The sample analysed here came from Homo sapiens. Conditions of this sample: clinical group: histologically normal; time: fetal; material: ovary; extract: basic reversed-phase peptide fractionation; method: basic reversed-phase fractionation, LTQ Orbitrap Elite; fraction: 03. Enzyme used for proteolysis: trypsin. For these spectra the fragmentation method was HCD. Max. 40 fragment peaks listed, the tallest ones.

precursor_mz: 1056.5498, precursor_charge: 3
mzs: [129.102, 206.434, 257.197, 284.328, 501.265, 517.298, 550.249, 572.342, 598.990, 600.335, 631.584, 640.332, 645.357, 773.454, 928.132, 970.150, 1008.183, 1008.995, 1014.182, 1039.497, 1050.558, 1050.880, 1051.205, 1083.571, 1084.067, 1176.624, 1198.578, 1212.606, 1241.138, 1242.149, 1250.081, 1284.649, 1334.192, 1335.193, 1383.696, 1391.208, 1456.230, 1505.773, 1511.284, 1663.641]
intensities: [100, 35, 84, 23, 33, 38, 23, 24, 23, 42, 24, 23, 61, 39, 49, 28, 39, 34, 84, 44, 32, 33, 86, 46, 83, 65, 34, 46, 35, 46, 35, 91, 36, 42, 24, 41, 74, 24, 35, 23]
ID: KKEDVSESVGASGQRPVFC[Carbamidomethyl]PVHKQEQLK
Confidence: high, 90%
Formula: C136H223N41O44S; Monoisotopic mass: 3166.6193 Da; Bonds covered: 11 of 27; Protein: E3 ubiquitin-protein ligase TRIM33 (TRIM33, Q9UPN9)
Ion assignments: [(517.298, "y4"), (645.357, "y5"), (773.454, "y6"), (1083.571, "y19²⁺"), (1176.624, "y21²⁺"), (1241.138, "y22²⁺"), (1284.649, "y23²⁺"), (1334.192, "y24²⁺"), (928.132, "y25³⁺"), (1456.230, "y26²⁺"), (257.197, "b2"), (129.102, "b2²⁺"), (501.265, "b4"), (600.335, "b5"), (1511.284, "b27²⁺"), (572.342, "a5"), (1050.558, "precursor-H2O³⁺"), (1050.880, "precursor-NH3³⁺"), (1051.205, "precursor-NH3³⁺ 13C"), (1084.067, "y19²⁺ 13C")]